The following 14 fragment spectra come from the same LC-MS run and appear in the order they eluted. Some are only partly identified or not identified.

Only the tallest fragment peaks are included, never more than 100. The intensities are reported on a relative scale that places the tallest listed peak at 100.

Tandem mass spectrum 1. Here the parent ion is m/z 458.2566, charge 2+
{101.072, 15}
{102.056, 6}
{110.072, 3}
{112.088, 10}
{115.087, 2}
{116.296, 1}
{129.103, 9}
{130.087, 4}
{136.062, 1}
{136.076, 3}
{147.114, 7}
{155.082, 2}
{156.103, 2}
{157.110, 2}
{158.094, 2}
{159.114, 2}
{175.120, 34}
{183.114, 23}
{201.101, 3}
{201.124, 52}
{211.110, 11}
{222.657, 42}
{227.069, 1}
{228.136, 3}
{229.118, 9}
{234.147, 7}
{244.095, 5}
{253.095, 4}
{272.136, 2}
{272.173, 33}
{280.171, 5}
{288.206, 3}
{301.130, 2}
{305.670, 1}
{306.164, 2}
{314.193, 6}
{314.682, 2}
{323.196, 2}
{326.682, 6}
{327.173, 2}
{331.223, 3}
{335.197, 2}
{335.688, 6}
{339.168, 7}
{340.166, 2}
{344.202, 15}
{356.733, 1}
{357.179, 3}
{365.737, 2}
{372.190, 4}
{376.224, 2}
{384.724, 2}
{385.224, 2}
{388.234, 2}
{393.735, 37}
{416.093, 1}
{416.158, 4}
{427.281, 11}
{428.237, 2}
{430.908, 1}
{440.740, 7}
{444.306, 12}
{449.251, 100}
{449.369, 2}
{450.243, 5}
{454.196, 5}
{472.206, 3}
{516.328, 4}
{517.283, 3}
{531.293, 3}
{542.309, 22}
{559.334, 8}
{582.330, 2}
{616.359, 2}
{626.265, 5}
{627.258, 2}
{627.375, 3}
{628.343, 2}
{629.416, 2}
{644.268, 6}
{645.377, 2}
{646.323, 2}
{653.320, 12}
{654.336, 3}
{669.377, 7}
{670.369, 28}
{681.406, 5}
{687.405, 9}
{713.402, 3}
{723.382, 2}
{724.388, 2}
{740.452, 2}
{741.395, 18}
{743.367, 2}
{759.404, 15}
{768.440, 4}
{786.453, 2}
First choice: EVQDLRR
Probability correct: 85%
Precursor error: +5.7 ppm
Explained intensity: 60%
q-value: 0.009
Taxon: Acididesulfobacillus acetoxydans
Ions assigned:
mz,ion
101.072,Imm-Q
102.056,a1
112.088,Imm-R-NH3
157.110,y1-H2O
158.094,y1-NH3
175.120,y1
201.124,a2
211.110,b2-H2O
228.136,internal-VQ
229.118,b2
244.095,internal-QD
280.171,y4²⁺
314.193,y2-NH3
331.223,y2
335.197,y5-H2O²⁺
335.688,y5-NH3²⁺
339.168,b3-H2O
344.202,y5²⁺
357.179,b3
384.724,y6-H2O²⁺
385.224,y6-NH3²⁺
393.735,y6²⁺
427.281,y3-NH3
444.306,y3
449.251,p-H2O²⁺
454.196,b4-H2O
472.206,b4
542.309,y4-NH3
559.334,y4
669.377,y5-H2O
670.369,y5-NH3
713.402,a6
723.382,b6-H2O
741.395,b6
786.453,y6

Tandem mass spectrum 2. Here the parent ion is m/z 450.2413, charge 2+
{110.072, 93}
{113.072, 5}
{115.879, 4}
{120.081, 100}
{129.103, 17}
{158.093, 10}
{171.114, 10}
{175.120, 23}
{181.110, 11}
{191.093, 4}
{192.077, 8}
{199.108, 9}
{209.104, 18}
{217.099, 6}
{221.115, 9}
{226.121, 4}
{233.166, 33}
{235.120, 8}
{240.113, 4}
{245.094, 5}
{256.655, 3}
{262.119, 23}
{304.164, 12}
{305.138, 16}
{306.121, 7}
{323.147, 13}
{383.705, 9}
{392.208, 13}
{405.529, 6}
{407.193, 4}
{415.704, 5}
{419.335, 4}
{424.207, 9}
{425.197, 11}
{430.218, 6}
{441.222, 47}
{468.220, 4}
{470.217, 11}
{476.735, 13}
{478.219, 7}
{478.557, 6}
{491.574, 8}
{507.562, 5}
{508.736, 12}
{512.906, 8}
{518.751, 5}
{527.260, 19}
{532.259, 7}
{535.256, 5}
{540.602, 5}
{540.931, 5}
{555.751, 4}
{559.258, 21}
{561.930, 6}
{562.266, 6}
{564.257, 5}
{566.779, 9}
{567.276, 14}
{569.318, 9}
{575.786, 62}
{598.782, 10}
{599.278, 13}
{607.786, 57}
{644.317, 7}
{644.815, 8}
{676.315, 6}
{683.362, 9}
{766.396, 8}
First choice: no confident match

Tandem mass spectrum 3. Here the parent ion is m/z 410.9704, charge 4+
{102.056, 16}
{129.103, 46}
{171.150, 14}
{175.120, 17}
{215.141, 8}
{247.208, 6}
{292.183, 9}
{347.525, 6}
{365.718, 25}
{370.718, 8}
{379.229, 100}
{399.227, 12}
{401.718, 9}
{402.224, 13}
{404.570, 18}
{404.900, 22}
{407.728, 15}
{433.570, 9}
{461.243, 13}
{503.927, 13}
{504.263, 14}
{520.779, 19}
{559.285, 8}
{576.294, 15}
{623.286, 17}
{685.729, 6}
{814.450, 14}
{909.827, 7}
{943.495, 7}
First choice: no confident match

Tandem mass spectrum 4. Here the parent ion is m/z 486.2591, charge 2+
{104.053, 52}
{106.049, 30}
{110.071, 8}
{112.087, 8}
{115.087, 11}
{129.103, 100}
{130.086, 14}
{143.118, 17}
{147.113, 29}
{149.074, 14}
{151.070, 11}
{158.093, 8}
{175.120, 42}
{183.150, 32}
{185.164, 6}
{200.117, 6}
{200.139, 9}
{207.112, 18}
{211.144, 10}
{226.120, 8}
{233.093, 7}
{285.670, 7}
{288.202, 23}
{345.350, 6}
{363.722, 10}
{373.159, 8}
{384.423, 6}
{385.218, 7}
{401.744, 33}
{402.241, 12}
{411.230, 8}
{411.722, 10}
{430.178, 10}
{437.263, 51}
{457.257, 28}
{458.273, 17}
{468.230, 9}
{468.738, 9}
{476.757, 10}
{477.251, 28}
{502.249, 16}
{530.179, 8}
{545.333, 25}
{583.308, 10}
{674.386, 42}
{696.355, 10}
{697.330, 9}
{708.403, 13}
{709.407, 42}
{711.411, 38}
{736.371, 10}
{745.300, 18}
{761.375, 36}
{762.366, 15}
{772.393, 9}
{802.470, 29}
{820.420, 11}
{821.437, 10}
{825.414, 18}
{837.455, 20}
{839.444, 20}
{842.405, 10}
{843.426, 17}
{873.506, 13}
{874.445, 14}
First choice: none found

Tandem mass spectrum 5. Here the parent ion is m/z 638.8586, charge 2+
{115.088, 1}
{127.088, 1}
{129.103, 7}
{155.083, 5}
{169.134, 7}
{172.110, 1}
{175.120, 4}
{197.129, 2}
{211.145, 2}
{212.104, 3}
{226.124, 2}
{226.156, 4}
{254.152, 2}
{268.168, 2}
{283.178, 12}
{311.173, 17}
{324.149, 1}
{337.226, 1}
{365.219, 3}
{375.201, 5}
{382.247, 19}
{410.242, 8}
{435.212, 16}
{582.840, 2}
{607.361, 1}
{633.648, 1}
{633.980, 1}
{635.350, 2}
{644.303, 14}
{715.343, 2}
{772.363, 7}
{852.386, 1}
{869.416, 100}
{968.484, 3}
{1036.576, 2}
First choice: RDLGSLDFVVR
Probability correct: 50%
Ions assigned:
mz,ion
175.120,y1
635.350,y5
Probable co-eluting peptide: VGGPVPGAPGDAER [z=2] - b4 311.173, y3 375.201, b5 410.242, y6 644.303, y8 772.363, y9 869.416, y10 968.484

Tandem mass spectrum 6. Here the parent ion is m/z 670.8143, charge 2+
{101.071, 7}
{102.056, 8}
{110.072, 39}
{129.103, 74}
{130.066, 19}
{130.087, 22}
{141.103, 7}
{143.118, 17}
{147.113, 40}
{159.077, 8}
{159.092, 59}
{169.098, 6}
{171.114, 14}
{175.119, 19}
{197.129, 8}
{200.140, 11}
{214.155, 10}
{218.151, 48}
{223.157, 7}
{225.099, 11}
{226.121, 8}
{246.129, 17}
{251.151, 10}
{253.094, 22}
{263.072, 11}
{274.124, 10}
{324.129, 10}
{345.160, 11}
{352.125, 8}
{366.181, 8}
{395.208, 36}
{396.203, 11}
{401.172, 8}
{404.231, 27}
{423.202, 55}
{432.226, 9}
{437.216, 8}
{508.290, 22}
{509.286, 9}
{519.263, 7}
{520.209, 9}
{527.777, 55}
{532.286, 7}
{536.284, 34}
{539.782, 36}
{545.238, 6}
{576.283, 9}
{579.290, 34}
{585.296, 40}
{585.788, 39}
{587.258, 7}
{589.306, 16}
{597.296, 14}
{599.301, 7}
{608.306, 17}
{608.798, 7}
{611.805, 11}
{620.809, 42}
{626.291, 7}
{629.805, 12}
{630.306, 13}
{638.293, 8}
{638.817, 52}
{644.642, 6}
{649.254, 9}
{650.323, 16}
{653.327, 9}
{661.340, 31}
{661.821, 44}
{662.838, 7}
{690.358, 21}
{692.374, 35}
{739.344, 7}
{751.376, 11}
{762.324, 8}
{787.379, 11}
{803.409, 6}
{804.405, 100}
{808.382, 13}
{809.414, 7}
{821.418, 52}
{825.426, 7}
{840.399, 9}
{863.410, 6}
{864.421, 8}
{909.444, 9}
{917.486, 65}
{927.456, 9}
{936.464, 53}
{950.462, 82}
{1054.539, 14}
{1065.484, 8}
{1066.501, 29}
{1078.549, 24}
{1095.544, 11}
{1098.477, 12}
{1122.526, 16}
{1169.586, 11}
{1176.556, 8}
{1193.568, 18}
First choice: no reliable match
Several fragments fit a peptide of similar m/z: VADHINTGQWAK [z=2] - y1 147.113, b2 171.114, y2 218.151, y3 404.231, b4 423.202, y4 532.286, b5 536.284, y5 589.306, b6 650.323, y6 690.358, b7 751.376, y7 804.405, y8 917.486, y9 1054.539, b10 1122.526, b11 1193.568

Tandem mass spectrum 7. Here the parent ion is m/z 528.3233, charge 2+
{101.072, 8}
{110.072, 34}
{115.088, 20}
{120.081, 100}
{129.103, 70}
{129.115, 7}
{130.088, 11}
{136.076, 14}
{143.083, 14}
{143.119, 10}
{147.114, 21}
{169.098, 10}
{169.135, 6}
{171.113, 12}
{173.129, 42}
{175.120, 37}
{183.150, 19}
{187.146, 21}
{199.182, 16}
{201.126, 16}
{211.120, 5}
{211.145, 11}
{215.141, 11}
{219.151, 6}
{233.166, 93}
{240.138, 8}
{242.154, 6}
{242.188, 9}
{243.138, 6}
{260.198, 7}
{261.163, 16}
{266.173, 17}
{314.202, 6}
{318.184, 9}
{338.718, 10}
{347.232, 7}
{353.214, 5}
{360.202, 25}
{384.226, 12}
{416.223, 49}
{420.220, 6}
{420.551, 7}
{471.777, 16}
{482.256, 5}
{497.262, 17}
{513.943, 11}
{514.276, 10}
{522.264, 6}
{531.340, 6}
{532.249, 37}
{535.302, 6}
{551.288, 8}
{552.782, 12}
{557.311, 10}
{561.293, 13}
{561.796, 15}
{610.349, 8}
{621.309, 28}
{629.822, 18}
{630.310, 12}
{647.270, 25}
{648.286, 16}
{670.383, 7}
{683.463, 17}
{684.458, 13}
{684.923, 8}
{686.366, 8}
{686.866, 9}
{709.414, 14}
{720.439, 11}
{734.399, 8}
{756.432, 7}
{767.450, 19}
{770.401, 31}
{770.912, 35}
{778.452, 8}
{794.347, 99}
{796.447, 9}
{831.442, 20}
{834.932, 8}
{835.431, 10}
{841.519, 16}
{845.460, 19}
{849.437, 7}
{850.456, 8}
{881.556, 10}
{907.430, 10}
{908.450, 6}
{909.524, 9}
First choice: ARVPWVSLK
Probability correct: 60%
Ions assigned:
mz,ion
129.103,y1-H2O
129.115,Imm-R
130.088,y1-NH3
147.114,y1
211.120,b2-NH3
215.141,y4-NH3²⁺
242.188,y2-H2O
260.198,y2
347.232,y3
610.349,b5
709.414,b6
796.447,b7
909.524,b8
Probable co-eluting peptide: FIFDGDGQR [z=2] - y1 175.120, b2 261.163, y3 360.202, y5 532.249, y7 794.347, y8 907.430

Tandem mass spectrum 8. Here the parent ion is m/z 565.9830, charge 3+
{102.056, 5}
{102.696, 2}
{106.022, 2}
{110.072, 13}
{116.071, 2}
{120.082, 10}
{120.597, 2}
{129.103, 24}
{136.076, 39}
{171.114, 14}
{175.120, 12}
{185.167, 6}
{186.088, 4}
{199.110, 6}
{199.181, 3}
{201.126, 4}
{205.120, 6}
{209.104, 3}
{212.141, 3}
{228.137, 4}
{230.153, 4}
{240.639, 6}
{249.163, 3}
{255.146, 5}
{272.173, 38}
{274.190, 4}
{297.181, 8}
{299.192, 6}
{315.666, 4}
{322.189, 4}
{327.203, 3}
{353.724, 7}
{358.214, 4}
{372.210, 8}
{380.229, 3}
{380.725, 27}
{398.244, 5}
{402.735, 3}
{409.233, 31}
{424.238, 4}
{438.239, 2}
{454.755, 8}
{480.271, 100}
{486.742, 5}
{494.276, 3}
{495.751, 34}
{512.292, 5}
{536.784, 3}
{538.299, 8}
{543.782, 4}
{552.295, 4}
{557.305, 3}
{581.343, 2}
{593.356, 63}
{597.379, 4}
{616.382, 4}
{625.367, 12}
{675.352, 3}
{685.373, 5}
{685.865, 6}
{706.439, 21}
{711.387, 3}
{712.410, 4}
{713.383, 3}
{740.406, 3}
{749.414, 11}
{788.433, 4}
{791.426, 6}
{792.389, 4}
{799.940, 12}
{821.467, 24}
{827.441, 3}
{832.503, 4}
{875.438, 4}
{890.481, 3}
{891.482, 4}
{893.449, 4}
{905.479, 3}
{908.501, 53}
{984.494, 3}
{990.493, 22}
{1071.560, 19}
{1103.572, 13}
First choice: unassigned

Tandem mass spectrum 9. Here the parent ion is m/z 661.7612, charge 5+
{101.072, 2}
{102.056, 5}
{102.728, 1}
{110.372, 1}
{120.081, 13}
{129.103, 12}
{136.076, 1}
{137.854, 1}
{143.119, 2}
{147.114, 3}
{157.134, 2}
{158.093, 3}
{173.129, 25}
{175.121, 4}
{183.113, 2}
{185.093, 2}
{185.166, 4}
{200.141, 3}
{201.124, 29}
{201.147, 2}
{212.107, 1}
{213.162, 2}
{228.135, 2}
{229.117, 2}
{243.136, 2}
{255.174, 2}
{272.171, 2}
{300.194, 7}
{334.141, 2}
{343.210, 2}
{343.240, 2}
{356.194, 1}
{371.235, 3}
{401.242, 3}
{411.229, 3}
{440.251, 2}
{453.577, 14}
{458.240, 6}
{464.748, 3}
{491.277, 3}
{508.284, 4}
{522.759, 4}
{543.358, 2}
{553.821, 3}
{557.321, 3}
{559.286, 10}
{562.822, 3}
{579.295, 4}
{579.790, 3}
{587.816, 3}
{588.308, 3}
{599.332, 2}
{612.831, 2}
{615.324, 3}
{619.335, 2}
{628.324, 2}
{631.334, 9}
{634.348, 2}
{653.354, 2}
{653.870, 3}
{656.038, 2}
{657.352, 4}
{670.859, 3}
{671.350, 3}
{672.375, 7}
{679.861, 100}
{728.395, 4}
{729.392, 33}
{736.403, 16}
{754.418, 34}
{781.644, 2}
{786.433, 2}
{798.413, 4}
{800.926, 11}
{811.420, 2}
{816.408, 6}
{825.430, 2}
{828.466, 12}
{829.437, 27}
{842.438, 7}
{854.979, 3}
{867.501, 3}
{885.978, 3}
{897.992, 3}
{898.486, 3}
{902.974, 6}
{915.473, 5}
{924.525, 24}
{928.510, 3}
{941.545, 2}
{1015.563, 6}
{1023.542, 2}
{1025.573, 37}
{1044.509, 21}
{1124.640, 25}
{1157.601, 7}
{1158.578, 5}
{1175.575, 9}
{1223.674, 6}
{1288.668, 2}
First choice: no confident match

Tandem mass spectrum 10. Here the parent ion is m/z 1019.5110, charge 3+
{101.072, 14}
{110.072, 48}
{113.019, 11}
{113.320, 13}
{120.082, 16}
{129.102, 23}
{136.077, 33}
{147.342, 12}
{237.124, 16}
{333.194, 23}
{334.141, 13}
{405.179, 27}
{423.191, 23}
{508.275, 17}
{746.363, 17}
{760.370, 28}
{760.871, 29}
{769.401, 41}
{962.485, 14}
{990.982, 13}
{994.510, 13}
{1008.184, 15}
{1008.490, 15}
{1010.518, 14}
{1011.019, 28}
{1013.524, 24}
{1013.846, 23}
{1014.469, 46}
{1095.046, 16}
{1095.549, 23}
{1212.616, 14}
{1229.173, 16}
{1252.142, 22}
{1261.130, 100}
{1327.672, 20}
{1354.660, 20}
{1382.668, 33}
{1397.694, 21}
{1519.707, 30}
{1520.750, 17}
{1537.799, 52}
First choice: none found

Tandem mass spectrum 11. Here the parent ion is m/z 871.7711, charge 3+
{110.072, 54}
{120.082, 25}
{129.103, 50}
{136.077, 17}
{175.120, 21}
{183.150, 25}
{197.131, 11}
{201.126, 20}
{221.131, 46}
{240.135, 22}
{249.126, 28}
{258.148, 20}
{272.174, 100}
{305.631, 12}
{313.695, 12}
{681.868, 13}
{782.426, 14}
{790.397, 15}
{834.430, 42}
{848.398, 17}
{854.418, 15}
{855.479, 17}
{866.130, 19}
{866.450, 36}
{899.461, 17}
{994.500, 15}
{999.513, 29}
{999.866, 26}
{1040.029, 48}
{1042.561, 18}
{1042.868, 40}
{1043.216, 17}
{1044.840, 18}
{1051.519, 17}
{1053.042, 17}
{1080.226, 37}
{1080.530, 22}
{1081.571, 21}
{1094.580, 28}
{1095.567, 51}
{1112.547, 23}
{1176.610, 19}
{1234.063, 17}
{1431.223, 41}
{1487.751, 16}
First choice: unassigned

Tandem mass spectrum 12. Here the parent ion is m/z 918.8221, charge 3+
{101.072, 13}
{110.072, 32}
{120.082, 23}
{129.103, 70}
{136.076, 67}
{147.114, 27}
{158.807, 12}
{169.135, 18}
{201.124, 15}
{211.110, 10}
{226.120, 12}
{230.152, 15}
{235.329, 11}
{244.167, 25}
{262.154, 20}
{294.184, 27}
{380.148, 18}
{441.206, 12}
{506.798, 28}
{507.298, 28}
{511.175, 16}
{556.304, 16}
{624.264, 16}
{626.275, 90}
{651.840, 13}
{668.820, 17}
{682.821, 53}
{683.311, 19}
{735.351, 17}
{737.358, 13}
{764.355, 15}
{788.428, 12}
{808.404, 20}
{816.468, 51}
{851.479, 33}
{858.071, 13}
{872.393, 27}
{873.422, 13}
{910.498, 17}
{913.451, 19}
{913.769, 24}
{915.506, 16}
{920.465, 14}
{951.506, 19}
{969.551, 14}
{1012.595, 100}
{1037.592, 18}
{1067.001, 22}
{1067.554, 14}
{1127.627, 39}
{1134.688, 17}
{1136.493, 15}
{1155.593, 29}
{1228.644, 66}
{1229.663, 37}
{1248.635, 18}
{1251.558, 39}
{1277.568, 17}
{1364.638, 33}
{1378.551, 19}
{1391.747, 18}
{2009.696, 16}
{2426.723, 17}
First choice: unidentified

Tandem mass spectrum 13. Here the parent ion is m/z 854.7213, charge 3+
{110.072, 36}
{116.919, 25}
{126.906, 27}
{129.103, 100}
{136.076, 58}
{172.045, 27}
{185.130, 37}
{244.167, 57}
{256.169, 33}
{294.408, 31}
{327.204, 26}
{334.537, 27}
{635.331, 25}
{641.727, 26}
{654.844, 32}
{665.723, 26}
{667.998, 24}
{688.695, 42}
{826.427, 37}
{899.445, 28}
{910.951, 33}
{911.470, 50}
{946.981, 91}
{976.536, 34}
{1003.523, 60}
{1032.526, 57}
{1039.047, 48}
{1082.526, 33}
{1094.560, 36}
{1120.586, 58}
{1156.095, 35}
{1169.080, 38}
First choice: unknown

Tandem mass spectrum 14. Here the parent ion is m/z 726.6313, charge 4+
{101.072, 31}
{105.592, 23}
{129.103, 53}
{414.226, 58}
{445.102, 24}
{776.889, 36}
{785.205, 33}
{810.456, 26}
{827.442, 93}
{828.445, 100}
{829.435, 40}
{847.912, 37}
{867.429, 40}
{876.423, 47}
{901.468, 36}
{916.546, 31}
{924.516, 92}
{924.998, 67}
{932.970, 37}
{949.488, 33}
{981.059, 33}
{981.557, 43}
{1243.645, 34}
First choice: GVIVAQSLAEALQAVDEM[Oxidation]LGGAFGEAGKR
Probability correct: 60%
Ions assigned:
mz,ion
101.072,Imm-Q
129.103,a2
776.889,y15²⁺
867.429,y17-H2O²⁺
876.423,y17²⁺
932.970,y18²⁺
949.488,y10

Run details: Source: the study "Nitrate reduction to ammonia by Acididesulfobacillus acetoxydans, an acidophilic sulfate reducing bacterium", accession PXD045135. The origin of the sample is Acididesulfobacillus acetoxydans. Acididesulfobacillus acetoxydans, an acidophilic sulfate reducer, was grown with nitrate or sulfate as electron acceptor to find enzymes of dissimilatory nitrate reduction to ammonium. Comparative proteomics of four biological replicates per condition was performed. The digest was prepared with trypsin. Recorded with HCD fragmentation (instrument: Orbitrap Exploris 480).